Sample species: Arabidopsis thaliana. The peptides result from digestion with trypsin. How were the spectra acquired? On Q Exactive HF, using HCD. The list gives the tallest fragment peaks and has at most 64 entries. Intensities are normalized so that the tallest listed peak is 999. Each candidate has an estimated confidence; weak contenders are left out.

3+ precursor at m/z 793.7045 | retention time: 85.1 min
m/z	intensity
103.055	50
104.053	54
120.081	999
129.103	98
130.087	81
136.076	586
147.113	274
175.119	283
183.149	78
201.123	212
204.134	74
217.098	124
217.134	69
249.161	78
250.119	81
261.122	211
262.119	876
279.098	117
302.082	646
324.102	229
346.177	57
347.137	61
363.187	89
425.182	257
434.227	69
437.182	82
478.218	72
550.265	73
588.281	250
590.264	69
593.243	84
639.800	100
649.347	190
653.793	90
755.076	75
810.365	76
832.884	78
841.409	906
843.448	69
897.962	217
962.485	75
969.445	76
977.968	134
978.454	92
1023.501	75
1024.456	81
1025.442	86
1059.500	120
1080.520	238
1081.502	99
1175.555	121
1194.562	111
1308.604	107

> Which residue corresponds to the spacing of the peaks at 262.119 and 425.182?
The observed gap, 163.063, agrees with the residue mass of tyrosine (Y), 163.063.

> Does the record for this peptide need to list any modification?
Yes, the peptide bears carbamidomethylation on C4.

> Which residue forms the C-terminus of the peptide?
Lysine, i.e. K.

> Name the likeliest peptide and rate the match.
FNYC(cam)LPYINNPYKVDDSEK, very high, 99%

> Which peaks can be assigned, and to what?
120.081 Imm-F, 841.409 y14++, 262.119 b2, 136.076 Imm-Y, 147.113 y1, 425.182 b3, 1080.520 y9, 324.102 int. YC(cam), 897.962 y15++, 261.122 int. PY, 977.968 y16++, 1059.500 y17++, 1194.562 y10, 1308.604 y11, 129.103 y1-H2O, 363.187 y3, 593.243 y5, 130.087 y1-NH3, 832.884 y14-NH3++, 969.445 y16-NH3++, 478.218 y4

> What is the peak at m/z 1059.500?
The ion observed at m/z 1059.500 is y17++. It represents the last 17 residues (YCLPYINNPYKVDDSEK), charge 2+.

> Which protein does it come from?
Uncharacterized protein (Q9LV86), residues 334 to 352 (other genes whose proteins hold it: 4).

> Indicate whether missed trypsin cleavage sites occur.
Cleavage was missed after K13, for a total of 1.